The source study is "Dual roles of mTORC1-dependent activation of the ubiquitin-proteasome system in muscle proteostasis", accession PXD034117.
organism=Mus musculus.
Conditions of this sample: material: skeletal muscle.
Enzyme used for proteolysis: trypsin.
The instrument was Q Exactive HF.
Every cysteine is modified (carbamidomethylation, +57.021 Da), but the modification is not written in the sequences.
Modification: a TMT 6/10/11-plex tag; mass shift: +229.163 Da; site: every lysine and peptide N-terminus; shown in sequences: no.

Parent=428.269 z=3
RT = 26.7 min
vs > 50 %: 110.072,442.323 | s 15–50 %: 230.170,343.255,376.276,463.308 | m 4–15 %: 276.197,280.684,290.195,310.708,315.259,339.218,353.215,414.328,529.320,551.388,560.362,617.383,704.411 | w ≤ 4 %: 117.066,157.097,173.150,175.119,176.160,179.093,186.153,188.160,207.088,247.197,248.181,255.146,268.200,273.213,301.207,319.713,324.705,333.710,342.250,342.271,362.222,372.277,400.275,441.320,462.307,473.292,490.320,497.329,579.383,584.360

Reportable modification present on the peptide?
No, there is none to report.

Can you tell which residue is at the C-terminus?
Residue: lysine (K).

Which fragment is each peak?
110.072 = imm H; 230.170 = intact tag; 280.684 = y3++; 290.195 = b3++; 315.259 = a1; 324.705 = b4-H2O++; 333.710 = b4++; 343.255 = b1; 353.215 = b5-H2O++; 362.222 = b5++; 376.276 = y1; 414.328 = a2; 442.323 = b2; 463.308 = y2; 551.388 = a3; 560.362 = y3; 579.383 = b3; 617.383 = y4; 704.411 = y5

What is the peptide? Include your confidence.
LVHSGPSK, probability 99%

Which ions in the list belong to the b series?
b1, b2, b3, b4 and b5.

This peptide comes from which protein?
Alpha-1-syntrophin (Snta1, Q61234), residues 346 to 353.